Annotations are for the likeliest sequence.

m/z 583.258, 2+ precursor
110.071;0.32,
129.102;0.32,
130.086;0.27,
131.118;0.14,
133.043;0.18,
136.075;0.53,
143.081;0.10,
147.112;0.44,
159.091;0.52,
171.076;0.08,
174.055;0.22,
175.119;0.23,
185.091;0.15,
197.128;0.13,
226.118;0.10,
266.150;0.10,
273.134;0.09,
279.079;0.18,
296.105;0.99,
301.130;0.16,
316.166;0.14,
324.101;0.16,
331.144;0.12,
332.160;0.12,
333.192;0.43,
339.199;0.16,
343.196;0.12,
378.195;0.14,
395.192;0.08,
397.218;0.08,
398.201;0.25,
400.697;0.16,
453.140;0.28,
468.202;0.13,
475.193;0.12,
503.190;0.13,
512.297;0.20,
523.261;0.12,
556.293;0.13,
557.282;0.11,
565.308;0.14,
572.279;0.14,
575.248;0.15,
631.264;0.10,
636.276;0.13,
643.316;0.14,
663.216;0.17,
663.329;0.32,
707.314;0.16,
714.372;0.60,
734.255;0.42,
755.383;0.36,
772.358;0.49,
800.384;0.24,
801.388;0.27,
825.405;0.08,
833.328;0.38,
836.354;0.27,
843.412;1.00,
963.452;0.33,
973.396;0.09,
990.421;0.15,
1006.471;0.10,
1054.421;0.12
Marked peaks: 147.112 [y1 +K], 333.192 [y2 +W], 663.329 [y5 +C[Carbamidomethyl]AV], 800.384 [y6 +H], 400.697 [y6²⁺], 963.452 [y7 +Y], 503.190 [b4], 663.216 [b5 +C[Carbamidomethyl]], 734.255 [b6 +A], 833.328 [b7 +V], 129.102 [y1-H2O], 130.086 [y1-NH3], 316.166 [y2-NH3], 475.193 [a4], 331.144 [internal C[Carbamidomethyl]AV], 468.202 [internal HC[Carbamidomethyl]AV], 110.071 [imm H], 133.043 [imm C(cam)], 136.075 [imm Y], 159.091 [imm W]
Shortlist:
1) SDYHC[Carbamidomethyl]AVWK, almost certain
Elemental formula: C52H72N14O15S
Bonds covered: 7 of 8
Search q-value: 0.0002
Precursor neutral mass: 1164.501 Da
Residues the ladder does not order: S1-D2

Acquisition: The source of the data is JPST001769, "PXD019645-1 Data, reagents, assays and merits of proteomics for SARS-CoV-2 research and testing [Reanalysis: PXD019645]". The sample was digested using trypsin. Run on Orbitrap Fusion Lumos.